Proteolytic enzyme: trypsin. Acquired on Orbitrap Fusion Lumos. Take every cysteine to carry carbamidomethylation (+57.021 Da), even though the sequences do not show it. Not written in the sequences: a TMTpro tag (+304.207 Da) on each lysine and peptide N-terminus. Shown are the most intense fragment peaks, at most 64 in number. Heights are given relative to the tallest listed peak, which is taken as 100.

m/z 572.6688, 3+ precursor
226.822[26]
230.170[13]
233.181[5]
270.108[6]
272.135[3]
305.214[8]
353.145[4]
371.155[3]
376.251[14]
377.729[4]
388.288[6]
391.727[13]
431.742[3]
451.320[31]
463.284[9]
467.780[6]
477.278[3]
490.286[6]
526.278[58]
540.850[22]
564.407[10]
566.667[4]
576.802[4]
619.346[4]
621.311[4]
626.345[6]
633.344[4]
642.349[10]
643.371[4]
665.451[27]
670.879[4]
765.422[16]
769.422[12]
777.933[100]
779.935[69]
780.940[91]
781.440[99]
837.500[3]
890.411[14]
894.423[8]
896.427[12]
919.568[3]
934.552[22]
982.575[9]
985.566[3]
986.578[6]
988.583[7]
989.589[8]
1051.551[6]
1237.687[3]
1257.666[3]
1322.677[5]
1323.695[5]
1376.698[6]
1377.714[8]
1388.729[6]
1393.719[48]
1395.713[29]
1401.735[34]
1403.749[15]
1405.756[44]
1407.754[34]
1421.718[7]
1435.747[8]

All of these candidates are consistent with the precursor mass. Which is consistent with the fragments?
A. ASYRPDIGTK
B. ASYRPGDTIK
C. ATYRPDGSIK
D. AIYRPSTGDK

Best fit: B
Matching the b and y ions to the spectrum gives 10 for A, 15 for B, 6 for C and 4 for D.

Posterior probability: 99%
Interpreted peaks: [(270.11, "internal-PGD"), (305.21, "whole tag"), (371.16, "internal-PGDT"), (376.25, "b1"), (391.73, "b4++"), (431.74, "b5-NH3++"), (451.32, "y1"), (463.28, "b2"), (467.78, "y6++"), (526.28, "b7++"), (564.41, "y2"), (566.67, "prec-H2O+++"), (576.80, "b8++"), (626.35, "b3"), (633.34, "b9++"), (665.45, "y3"), (670.88, "y9++"), (765.42, "b4-NH3"), (837.50, "y5"), (934.55, "y6"), (1051.55, "b7")]